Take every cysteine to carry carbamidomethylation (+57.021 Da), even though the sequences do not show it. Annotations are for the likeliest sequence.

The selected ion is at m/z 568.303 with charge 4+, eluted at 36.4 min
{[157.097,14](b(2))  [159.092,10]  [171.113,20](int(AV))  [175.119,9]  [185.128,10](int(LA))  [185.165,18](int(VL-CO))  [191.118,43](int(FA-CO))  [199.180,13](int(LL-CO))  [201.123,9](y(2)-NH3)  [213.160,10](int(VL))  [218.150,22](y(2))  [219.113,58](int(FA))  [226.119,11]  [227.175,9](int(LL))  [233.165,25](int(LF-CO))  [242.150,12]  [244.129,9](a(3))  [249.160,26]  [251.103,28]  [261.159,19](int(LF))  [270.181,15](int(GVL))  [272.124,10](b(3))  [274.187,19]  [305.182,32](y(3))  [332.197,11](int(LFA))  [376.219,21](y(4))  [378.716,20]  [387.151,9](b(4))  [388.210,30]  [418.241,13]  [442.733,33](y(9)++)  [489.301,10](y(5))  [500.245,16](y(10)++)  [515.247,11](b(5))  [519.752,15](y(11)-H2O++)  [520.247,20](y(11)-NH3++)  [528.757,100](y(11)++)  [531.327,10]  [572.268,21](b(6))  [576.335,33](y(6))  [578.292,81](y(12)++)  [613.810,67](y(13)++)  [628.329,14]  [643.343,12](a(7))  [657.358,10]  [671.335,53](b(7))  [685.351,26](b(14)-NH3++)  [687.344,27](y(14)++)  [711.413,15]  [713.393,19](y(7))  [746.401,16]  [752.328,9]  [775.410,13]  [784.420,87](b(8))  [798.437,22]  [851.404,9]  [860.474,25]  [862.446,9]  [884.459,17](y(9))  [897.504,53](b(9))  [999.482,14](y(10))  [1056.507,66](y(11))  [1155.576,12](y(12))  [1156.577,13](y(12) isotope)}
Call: VGDDKGVLLFAVGDGNHSLASAK, 0.99
Calculated monoisotopic mass: 2269.1703 Da | Explained intensity: 78% | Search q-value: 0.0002 | Source protein: Uncharacterized conserved protein UCP033563 (Cthe_3196, A3DKB2) | Species: Acetivibrio thermocellus | Precursor neutral mass: 2269.183 Da | Order taken from the database: V1-G2, G15-N16, A22-K23

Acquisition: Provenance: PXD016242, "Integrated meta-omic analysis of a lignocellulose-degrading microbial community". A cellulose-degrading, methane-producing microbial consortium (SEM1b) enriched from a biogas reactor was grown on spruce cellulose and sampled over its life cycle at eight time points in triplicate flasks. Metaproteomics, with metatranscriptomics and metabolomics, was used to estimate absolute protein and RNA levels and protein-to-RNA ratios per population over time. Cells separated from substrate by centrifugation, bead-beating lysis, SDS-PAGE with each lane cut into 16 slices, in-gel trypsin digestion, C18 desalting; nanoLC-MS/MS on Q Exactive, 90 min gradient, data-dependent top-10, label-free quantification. Experimental condition: organism: SEM1b microbial consortium (Ruminiclostridium thermocellum, Coprothermobacter proteolyticus, Methanothermobacter thermautotrophicus and others); material: cells from culture; medium: spruce cellulose medium; time: 23 h. Proteins were proteolysed with trypsin. Instrument: Q Exactive, HCD.